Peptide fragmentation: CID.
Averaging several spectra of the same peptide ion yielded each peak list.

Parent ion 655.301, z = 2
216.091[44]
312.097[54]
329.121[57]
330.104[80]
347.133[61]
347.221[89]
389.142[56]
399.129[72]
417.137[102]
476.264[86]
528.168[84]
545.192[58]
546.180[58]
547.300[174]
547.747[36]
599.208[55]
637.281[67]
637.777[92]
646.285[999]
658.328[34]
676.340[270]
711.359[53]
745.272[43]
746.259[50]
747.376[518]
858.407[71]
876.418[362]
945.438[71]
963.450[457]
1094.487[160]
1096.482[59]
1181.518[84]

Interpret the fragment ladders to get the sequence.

For precursor m/z 655.301 and charge 2+: neutral mass 1308.587 Da.

y series (read from the C-terminus; start 19.018, water plus a proton):
y? 347.221: +328.203 = an open gap
y? 476.264: +129.043 = E
y? 547.300: +71.036 = A
y? 676.340: +129.040 = E
y? 747.376: +71.036 = A
y? 876.418: +129.042 = E
y? 963.450: +87.032 = S
y? 1094.487: +131.037 = M
y? 1181.518: +87.031 = S
From the last y ion to the intact peptide (MH+): 128.08 = Q

In the b series, reading runs from the N-terminus and begins at a proton (1.007):
b2 216.091: +215.084 = a gap, perhaps N + T, or Q + S
b3 347.133: +131.042 = M

So far the sequence reads QSMSEAEAE[gap 328.203], with masses in place of the unread parts.

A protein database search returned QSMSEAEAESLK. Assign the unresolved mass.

328.203: SLK, 328.211 by calculation
Peptide mass: 1308.587 Da (calculated).

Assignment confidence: secure, 99%
What each peak is:
646.285,precursor-H2O++
747.376,y7
963.450,y9
876.418,y8
676.340,y6
547.300,y5
1094.487,y10
417.137,b4-NH3
347.221,y3
476.264,y4
1181.518,y11
330.104,b3-NH3
858.407,y8-H2O
945.438,y9-H2O
347.133,b3
545.192,b5-H2O
546.180,b5-NH3
329.121,b3-H2O
746.259,b7-NH3
216.091,b2
745.272,b7-H2O
547.747,y10++
658.328,y6-H2O